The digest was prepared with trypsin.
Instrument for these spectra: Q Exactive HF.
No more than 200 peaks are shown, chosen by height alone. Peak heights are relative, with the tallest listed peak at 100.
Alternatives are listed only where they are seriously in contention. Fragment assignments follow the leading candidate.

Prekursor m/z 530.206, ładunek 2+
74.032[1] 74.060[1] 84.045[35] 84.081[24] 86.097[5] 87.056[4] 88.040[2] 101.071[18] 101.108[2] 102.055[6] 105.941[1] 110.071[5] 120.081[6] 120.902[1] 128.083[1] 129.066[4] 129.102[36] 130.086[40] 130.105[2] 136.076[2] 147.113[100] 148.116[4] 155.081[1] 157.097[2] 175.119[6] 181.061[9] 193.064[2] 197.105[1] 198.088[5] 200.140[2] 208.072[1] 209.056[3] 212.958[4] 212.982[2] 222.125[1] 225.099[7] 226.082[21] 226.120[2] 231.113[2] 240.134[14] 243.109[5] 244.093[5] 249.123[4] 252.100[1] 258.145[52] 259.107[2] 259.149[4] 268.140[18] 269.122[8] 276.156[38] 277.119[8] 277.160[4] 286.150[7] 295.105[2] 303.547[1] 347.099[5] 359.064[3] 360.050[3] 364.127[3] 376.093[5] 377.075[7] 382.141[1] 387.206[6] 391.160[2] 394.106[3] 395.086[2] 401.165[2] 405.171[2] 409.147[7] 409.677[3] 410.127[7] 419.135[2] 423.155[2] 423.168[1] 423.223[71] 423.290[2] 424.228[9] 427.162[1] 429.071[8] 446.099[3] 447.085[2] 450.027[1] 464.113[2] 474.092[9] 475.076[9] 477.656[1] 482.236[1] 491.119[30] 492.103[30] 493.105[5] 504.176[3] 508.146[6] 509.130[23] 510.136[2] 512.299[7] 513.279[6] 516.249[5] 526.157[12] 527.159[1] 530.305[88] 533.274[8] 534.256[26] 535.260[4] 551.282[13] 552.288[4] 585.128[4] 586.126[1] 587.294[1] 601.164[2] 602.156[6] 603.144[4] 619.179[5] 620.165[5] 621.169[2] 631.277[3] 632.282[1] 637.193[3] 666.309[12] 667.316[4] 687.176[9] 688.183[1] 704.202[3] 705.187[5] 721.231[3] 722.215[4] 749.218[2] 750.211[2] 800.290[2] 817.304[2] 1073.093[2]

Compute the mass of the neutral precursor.
Neutral mass = 2 × (m/z − 1.00728) = 1058.397 Da.

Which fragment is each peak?
147.113 is y1 | 423.223 is y3 | 258.145 is y2-H2O | 130.086 is y1-NH3 | 276.156 is y2 | 129.102 is y1-H2O | 84.045 is immonium E-H2O | 492.103 is b4-NH3 | 491.119 is b4-H2O | 534.256 is y4-NH3 | 84.081 is immonium K-NH3 | 509.130 is b4 | 226.082 is b2-NH3 | 101.071 is a1 | 551.282 is y4 | 666.309 is y5 | 424.228 is y3 iso1 | 277.119 is internal FE | 533.274 is y4-H2O | 225.099 is b2-H2O | 377.075 is b3-NH3 | 120.081 is immonium F | 102.055 is immonium E | 493.105 is b4-NH3 iso1 | 620.165 is b5-NH3 | 243.109 is b2 | 244.093 is internal DQ | 376.093 is b3-H2O | 619.179 is b5-H2O | 535.260 is y4-NH3 iso1 | 148.116 is y1 iso1 | 552.288 is y4 iso1 | 249.123 is internal FE-CO | 667.316 is y5 iso1 | 277.160 is y2 iso1 | 259.149 is y2-H2O iso1 | 87.056 is immonium N | 637.193 is b5 | 394.106 is b3 | 510.136 is b4 iso1 | 391.160 is internal DQF | 88.040 is immonium D | 395.086 is internal C(+47.98)DQ | 101.108 is immonium K | 817.304 is y6 | 621.169 is b5-NH3 iso1 | 130.105 is y1-H2O iso1 | 259.107 is internal FE-H2O

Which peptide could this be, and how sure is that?
1) QNC(+47.98)DQFEK (confidence 0.90)